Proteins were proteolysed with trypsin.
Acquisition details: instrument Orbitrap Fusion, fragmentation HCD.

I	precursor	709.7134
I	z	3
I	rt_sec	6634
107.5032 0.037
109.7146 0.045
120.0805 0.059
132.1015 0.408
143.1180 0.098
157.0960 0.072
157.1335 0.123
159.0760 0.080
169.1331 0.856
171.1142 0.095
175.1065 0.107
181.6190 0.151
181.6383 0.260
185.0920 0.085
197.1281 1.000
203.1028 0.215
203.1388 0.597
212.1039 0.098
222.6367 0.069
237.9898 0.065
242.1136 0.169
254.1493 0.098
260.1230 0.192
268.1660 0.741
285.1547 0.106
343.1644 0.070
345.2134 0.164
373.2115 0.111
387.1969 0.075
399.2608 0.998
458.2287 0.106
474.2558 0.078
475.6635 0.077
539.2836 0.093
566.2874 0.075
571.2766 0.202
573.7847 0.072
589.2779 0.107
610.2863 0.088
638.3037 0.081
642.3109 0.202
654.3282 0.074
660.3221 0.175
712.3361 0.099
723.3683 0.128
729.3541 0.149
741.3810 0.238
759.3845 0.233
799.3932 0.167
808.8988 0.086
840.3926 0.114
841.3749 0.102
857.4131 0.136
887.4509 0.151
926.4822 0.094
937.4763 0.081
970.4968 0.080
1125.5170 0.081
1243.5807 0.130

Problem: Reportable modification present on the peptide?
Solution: Nope.

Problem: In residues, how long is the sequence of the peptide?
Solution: The peptide is 22 residues long.

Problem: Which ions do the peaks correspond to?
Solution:
mz,ion
132.10,y_1 +L
203.14,y_2 +A
399.26,y_4 +PV
203.10,b_2 +TT
260.12,b_3 +G
373.21,b_4 +L
474.26,b_5 +T
589.28,b_6 +D
660.32,b_7 +A
759.38,b_8 +V
887.45,b_9 +Q
185.09,b_2-H2O
242.11,b_3-H2O
571.28,b_6-H2O
642.31,b_7-H2O
741.38,b_8-H2O
970.50,b_10-H2O
175.11,a_2
345.21,a_4
143.12,internal-GL-CO
159.08,internal-TG
169.13,internal-PV-CO
171.11,internal-GL
197.13,internal-PV
268.17,internal-GIP
285.15,internal-LNG

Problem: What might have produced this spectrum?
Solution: TTGLTDAVQTGTGQLNGIPVAL, 0.99

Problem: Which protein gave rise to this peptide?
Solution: Acetyl-coenzyme A carboxylase carboxyl transferase subunit beta, chloroplastic (accD, P56765), residues 303 to 324.

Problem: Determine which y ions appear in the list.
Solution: y1, y2 and y4.

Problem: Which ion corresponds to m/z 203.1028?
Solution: The ion observed at m/z 203.1028 is b_2. It represents the first 2 residues (TT), charge 1+.

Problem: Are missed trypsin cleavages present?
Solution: Missed cleavages: none.